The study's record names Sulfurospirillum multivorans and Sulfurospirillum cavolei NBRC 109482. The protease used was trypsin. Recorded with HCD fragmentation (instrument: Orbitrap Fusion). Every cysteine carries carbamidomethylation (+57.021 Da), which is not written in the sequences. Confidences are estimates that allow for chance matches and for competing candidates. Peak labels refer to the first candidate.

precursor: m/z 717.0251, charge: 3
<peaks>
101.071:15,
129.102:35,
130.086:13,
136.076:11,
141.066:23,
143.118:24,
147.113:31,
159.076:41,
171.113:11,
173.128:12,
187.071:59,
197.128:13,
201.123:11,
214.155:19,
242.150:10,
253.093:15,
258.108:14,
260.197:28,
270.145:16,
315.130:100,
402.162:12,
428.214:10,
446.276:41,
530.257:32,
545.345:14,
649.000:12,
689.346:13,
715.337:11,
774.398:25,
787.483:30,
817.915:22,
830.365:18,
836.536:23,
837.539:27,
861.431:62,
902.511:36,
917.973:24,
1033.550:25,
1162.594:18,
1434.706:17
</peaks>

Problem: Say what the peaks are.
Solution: 101.071 -> imm(Q), 129.102 -> y1-H2O, 130.086 -> y1-NH3, 143.118 -> internal IG-CO, 147.113 -> y1, 159.076 -> a2, 171.113 -> internal IG, 173.128 -> internal IS-CO, 187.071 -> b2, 201.123 -> internal IS, 214.155 -> internal QI-CO, 242.150 -> internal QI, 258.108 -> internal EQ, 260.197 -> y2, 315.130 -> b3, 402.162 -> internal GSQE, 428.214 -> b4, 446.276 -> y3, 545.345 -> y4, 689.346 -> y11++, 774.398 -> y13++, 787.483 -> y6, 817.915 -> y14++, 861.431 -> y15++, 902.511 -> y7, 917.973 -> y16++, 1033.550 -> y8, 1162.594 -> y9, 1434.706 -> y12

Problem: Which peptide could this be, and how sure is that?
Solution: GEQISSIGSQEMN[+0.9840]NKVWLK
Confidence: very likely

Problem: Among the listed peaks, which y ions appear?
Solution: y1, y2, y3, y4, y6, y7, y8, y9, y11, y12, y13, y14, y15 and y16.